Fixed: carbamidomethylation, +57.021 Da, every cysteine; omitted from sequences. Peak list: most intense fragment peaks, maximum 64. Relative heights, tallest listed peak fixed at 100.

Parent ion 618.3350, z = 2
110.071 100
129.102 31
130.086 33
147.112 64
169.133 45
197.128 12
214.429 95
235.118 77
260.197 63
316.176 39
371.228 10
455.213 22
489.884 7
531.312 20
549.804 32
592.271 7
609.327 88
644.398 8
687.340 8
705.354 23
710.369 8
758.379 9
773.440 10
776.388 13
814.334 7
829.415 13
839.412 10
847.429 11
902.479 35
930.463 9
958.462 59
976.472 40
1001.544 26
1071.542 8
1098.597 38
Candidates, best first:
#1 HPVEEIAAEIK	99%
Modifications: none | Elemental formula: C55H90N14O18 | Calculated monoisotopic mass: 1234.6558 Da | Share of listed intensity explained: 87% | Bonds covered: 10 of 10 | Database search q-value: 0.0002 | Measured neutral mass: 1234.655 Da | Stretches of unproven order: none
Fragment assignments: [(147.112, "y1"), (260.197, "y2"), (531.312, "y5"), (644.398, "y6"), (773.440, "y7"), (902.479, "y8"), (1001.544, "y9"), (1098.597, "y10"), (549.804, "y10++"), (235.118, "b2"), (592.271, "b5"), (705.354, "b6"), (776.388, "b7"), (847.429, "b8"), (976.472, "b9"), (129.102, "y1-H2O"), (130.086, "y1-NH3"), (371.228, "y3-H2O"), (316.176, "b3-H2O"), (687.340, "b6-H2O"), (758.379, "b7-H2O"), (829.415, "b8-H2O"), (958.462, "b9-H2O"), (1071.542, "b10-H2O"), (609.327, "p-H2O++"), (169.133, "int(PV-CO)"), (197.128, "int(PV)"), (455.213, "int(PVEE)"), (110.071, "imm. H")]

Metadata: Sample: Nautilia sp. PV-1. Sample details: strain: PV-1; material: cells; genome: NZ_CP026530. The proteins were cleaved with trypsin. The peptides were measured on Q Exactive HF.